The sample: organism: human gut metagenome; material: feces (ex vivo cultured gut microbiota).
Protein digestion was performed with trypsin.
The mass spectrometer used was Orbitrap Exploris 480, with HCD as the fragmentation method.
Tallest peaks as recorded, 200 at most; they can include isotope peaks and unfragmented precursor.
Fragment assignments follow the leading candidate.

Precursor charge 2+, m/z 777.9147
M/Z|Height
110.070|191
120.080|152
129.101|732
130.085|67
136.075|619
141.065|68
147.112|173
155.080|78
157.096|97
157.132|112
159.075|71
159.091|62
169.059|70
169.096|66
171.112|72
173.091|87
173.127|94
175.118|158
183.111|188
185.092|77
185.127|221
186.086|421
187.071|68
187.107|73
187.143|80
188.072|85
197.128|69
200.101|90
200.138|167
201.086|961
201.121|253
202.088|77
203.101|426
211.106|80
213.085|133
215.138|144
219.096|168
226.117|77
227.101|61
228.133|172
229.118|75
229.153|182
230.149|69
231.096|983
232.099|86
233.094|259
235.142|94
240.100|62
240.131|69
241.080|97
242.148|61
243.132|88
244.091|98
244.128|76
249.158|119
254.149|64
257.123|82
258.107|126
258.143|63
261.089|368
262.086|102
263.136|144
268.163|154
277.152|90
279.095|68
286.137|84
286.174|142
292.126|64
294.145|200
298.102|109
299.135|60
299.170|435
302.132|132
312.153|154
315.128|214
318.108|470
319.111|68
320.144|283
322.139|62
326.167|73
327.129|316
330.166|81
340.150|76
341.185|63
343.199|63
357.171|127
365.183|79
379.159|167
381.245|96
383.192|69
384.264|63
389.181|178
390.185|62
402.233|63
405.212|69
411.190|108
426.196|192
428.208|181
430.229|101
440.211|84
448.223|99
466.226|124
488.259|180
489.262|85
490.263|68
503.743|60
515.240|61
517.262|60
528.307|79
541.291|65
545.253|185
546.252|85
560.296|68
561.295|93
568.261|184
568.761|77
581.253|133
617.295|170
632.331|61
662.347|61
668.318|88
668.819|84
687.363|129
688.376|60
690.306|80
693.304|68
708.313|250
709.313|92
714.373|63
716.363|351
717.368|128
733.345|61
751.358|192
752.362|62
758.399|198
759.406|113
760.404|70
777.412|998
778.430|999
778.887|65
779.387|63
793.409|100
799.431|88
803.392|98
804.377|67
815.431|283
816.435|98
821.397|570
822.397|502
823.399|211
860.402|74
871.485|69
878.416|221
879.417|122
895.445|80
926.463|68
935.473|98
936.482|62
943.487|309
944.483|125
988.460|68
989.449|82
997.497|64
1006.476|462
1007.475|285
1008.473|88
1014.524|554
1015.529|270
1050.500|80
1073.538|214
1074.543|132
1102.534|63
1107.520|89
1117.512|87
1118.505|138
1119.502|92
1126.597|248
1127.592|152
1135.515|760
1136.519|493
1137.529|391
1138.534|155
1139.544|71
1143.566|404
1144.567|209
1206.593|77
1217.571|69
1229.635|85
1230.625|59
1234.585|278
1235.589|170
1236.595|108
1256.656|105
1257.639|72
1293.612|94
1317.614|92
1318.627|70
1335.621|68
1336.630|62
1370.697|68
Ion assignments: -
Hits: none found